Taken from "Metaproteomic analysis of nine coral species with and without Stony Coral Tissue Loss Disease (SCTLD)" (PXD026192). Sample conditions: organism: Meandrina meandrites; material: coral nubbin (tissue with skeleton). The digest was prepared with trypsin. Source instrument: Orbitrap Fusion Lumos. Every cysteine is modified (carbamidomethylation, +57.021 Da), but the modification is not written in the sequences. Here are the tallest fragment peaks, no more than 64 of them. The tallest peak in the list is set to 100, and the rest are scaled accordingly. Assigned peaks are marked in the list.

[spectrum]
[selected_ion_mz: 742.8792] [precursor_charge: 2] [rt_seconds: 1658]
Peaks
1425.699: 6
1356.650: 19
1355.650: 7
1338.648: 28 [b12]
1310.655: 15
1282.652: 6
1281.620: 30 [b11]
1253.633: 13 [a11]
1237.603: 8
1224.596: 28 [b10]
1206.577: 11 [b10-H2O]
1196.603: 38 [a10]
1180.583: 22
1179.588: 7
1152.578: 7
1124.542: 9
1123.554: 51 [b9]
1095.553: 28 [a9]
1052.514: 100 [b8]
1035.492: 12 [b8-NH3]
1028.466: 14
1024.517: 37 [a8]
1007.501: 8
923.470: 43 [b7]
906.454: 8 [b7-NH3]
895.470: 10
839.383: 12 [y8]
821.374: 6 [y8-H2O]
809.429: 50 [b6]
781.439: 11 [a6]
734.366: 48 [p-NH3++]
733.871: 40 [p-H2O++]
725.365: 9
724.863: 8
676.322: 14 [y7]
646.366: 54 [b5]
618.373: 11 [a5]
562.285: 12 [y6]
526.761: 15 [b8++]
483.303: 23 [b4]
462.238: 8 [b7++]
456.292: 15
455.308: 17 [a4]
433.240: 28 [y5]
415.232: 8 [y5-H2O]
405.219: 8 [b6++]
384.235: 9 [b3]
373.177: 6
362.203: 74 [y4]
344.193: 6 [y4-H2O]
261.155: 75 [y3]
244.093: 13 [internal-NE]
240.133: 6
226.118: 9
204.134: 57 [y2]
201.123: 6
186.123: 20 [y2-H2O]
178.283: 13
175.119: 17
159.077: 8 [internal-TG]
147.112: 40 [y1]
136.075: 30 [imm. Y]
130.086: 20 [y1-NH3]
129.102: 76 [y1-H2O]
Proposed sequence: RINVYYNEATGGK
Assignment confidence: 99%
PTMs: none
Molecular formula: C65H101N19O21
Theoretical neutral mass: 1483.7419 Da
Matched intensity: 84%
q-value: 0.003
Residues the ladder does not order: R1-N3